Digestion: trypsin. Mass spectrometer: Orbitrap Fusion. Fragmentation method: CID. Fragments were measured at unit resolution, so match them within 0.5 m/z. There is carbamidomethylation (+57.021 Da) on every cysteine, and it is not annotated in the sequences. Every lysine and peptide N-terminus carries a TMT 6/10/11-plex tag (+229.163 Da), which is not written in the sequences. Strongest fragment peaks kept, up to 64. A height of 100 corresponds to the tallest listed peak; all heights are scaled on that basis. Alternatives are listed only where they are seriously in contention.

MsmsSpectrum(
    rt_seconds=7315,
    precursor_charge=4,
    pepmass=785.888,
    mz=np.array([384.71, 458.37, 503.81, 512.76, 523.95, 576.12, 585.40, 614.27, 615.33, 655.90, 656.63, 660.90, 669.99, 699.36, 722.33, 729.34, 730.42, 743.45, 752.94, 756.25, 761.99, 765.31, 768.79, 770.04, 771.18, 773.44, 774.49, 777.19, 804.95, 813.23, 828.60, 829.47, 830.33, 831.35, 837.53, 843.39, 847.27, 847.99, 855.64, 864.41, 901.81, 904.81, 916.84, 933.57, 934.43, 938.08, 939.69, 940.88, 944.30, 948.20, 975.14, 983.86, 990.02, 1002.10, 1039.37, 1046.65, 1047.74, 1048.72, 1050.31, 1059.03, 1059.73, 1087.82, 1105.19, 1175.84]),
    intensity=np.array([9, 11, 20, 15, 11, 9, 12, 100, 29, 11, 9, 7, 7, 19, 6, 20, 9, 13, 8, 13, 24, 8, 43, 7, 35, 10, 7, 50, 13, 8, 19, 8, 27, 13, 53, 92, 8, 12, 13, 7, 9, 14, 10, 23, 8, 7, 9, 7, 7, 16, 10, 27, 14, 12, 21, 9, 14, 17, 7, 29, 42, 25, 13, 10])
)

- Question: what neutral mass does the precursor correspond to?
  Using (m/z − 1.00728) × 4, the mass is 3139.523 Da.

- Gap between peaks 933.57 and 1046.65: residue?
  Peak-to-peak difference 113.08; matches leucine or isoleucine (L/I), residue mass 113.08.

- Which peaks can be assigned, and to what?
  y10²⁺ at 512.76 | b3 at 585.40 | y6 at 614.27 | y6 isotope at 615.33 | y13-H2O²⁺ at 660.90 | y13²⁺ at 669.99 | b4 at 699.36 | y7 at 729.34 | y7 isotope at 730.42 | y14²⁺ at 743.45 | b19³⁺ at 771.18 | y8-NH3 at 813.23 | b13²⁺ at 828.60 | y8 at 830.33 | y8 isotope at 831.35 | b21³⁺ at 843.39 | b6 at 933.57 | b6 isotope at 934.43 | y18²⁺ at 948.20 | b7 at 1046.65 | b17²⁺ at 1059.03 | b18²⁺ at 1087.82

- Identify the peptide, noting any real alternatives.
  ELLNSFLEASNHAFAQDGHTDPAAAER [0.99]

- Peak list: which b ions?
  b3, b4, b6, b7, b13, b17, b18, b19 and b21.

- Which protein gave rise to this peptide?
  E3 ubiquitin-protein ligase HERC2 (PAPYR_6903, A0ABQ8UH86), residues 322 to 348.

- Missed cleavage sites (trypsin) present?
  Missed cleavages: none.